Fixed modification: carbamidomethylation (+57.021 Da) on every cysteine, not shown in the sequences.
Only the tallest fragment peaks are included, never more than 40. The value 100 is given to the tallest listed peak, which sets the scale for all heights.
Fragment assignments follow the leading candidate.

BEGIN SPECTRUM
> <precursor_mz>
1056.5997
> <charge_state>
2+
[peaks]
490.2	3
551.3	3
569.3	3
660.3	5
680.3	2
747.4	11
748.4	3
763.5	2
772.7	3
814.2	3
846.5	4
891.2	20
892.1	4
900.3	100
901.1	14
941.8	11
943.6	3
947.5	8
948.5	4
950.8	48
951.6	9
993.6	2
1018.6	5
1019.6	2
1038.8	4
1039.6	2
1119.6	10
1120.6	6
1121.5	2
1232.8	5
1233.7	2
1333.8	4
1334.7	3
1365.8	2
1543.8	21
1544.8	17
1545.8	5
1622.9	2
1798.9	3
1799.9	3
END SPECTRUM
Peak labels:
747.4: b7
748.4: b7 iso1
1018.6: b10-18
1333.8: b13
1334.7: b13 iso1
1365.8: y12
First choice: (fo)-KIPPVPSTTSPISTRIPHR
Probability correct: 30%
Precursor neutral mass: 2111.185 Da

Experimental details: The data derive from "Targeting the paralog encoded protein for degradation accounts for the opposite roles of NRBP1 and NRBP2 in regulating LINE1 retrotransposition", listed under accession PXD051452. Sample species: Homo sapiens. The sample: strain: MCF-7; material: cells; extract: immunoprecipitate, in-gel trypsin digest. Proteins were proteolysed with trypsin. Fragment tolerance: 0.5 m/z.